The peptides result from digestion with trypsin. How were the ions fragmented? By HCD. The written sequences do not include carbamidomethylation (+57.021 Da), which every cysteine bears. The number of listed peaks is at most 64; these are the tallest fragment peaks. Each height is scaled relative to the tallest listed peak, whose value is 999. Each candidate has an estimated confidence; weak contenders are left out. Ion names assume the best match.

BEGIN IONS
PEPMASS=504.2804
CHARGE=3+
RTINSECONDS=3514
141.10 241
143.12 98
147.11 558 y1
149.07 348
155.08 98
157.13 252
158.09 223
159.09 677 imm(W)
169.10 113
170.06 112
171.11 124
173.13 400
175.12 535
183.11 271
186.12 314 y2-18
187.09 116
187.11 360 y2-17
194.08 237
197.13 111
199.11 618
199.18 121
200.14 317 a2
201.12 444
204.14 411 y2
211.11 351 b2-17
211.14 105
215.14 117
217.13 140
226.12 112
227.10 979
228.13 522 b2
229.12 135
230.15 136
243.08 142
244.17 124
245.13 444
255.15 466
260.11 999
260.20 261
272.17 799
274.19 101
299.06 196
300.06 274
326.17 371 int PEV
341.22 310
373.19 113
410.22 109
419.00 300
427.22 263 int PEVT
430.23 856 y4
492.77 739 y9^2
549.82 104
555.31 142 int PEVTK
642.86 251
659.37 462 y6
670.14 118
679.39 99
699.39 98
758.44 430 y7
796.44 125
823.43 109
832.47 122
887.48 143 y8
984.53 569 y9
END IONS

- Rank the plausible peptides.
  VQWLPEVTKPEGK
Estimated probability: 0.98

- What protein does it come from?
  RB binding protein 7, chromatin remodeling factor (RBBP7, A0A5F5Q0H4), residues 90 to 102.

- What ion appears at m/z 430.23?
  That's y4 at m/z 430.23, in other words the last 4 residues (PEGK), charge 1+.